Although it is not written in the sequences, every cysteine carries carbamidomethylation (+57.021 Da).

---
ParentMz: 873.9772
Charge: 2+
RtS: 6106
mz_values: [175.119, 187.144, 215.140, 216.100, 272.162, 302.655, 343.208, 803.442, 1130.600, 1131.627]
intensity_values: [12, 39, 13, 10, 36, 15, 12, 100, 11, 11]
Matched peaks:
y1 175.119
a2 187.144
b2 215.140
b3 272.162
y3 343.208
y7 803.442
Possible sequences:
1) TLGMTIVIDPYTVPAR (0.90)
Modified residues: none
Error: +0.7 ppm
Backbone bonds with an ion: 5 of 15
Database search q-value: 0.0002
Observed mass: 1745.940 Da
Order taken from the database: T1-L2, M4-D9, P10-V13, P14-A15

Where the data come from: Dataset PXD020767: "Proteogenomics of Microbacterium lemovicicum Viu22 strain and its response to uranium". The sample originates from Microbacterium sp. LEw-1055. Conditions of this sample: strain: Viu22. Protease: trypsin. Spectra from Q Exactive HF.